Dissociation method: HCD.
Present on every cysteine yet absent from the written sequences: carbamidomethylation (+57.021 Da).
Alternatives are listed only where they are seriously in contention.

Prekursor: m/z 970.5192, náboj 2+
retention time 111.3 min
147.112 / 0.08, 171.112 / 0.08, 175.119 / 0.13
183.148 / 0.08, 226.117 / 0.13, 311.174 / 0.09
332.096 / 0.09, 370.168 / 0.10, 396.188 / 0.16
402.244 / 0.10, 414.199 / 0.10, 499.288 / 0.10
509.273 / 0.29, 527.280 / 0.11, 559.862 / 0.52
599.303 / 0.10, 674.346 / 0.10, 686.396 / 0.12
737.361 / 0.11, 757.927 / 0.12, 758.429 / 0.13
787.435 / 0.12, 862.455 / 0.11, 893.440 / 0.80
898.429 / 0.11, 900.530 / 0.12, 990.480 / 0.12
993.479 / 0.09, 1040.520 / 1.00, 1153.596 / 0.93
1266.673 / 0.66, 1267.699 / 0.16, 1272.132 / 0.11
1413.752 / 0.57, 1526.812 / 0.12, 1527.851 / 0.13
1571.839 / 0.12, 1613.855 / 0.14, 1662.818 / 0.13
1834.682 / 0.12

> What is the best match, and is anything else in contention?
TPQSLFILFGVYGDVQR
Estimated confidence: firm
Next best: none

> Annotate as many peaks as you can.
a2	171.112
y1	175.119
internal PQ	226.117
b4-H2O	396.188
y3	402.244
b4	414.199
a5	499.288
b5-H2O	509.273
b5	527.280
b6	674.346
y6	737.361
b7	787.435
y15-H2O++	862.455
y8	893.440
b8	900.530
y9	1040.520
y10	1153.596
y11	1266.673
y12	1413.752
y13	1526.812
y14	1613.855

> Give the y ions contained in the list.
y1, y3, y6, y8, y9, y10, y11, y12, y13 and y14.